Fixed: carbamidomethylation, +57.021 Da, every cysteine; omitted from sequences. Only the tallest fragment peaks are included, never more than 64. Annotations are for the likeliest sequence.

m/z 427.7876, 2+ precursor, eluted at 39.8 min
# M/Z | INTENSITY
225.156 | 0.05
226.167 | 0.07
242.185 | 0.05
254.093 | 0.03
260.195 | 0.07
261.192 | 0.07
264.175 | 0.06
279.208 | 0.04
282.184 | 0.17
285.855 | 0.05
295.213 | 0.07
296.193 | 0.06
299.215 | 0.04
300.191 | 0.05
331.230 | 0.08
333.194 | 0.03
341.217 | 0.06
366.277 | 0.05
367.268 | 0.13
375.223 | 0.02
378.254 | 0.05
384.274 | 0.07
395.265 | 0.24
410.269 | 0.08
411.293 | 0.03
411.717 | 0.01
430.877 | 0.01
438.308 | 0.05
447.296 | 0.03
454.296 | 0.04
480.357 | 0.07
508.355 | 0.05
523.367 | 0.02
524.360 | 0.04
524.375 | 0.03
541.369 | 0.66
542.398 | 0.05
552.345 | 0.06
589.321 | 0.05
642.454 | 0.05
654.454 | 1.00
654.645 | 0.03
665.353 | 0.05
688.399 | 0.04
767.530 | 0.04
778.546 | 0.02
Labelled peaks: 260.195 y2 +LK; 331.230 y3 +A; 541.369 y5 +LP; 654.454 y6 +L; 767.530 y7 +L; 384.274 y7 2+; 242.185 y2-H2O; 296.193 b3-H2O; 395.265 internal LLPA
Peptide call: SLLLPALK (confidence 0.95)
Formula: C41H75N9O10 | Calculated monoisotopic mass: 853.5637 Da | Share of listed intensity explained: 55% | Cleavages seen: 5 of 7 | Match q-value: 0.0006

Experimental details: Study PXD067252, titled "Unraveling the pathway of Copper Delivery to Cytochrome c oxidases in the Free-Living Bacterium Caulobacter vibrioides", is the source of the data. Organism: Caulobacter vibrioides NA1000. Sample details: strain: NA1000; material: whole cells. Protein digestion was performed with trypsin. The instrument in this experiment was timsTOF Pro.